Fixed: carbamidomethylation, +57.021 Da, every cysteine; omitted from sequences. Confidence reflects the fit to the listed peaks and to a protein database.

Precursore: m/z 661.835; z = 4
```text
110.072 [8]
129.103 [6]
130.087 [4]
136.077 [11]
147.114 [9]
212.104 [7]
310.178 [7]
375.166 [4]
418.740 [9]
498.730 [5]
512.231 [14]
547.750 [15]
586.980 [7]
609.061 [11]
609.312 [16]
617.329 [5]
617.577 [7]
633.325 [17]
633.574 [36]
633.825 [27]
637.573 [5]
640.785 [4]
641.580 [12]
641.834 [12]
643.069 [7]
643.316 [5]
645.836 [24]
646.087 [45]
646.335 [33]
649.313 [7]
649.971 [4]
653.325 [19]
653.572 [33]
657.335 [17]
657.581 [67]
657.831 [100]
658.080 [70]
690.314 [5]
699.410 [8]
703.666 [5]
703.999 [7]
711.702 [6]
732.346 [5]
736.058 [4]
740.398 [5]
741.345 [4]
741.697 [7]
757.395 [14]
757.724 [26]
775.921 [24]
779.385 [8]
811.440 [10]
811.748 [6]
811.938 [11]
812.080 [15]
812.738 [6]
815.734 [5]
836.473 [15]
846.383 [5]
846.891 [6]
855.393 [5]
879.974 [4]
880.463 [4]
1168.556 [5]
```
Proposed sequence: NPYHNLM(ox)HAADVTQTVHYLLYK, 99%
Modifications: oxidation on M7
Theoretical neutral mass: 2643.2904 Da
Backbone bonds with an ion: 17 of 21
Protein's organism: Homo sapiens
Residues the ladder does not order: N5-M7, T13-T15
Identified fragments: y1 +K = 147.114 | y2 +Y = 310.178 | y5 +YLL = 699.410 | y6 +H = 836.473 | y6++ = 418.740 | y12++ = 740.398 | y13++ +A = 775.921 | y14++ +A = 811.440 | y15++ +H = 879.974 | y15+++ = 586.980 | y18+++ +NLM(ox) = 711.702 | y19+++ +H = 757.395 | y20+++ +Y = 811.748 | y20++++ = 609.061 | y21++++ +P = 633.325 | b2 +NP = 212.104 | b3 +Y = 375.166 | b4 +H = 512.231 | b9++ = 547.750 | b11++ +AD = 640.785 | b12++ +V = 690.314 | b15++ +TQT = 855.393 | b17+++ +VH = 649.313 | b18+++ +Y = 703.666 | b19+++ +L = 741.345 | y1-H2O = 129.103 | y1-NH3 = 130.087 | b15-H2O++ = 846.383 | b15-NH3++ = 846.891 | parent-CH4SO++++ = 645.836 | parent-H2O++++ = 657.335 | parent-NH3++++ = 657.581 | H immonium = 110.072 | Y immonium = 136.077 | y20++++ isotope = 609.312 | y21++++ isotope = 633.574 | y21++++ 2nd isotope = 633.825 | parent-CH4SO++++ isotope = 646.087 | parent-CH4SO++++ 2nd isotope = 646.335 | parent-NH3++++ isotope = 657.831 | parent-NH3++++ 2nd isotope = 658.080 | b18+++ isotope = 703.999 | y19+++ isotope = 757.724 | y14++ isotope = 811.938 | y20+++ isotope = 812.080

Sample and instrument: Organism(s): Homo sapiens. Digestion enzyme: trypsin. MS2 fragmentation method: HCD.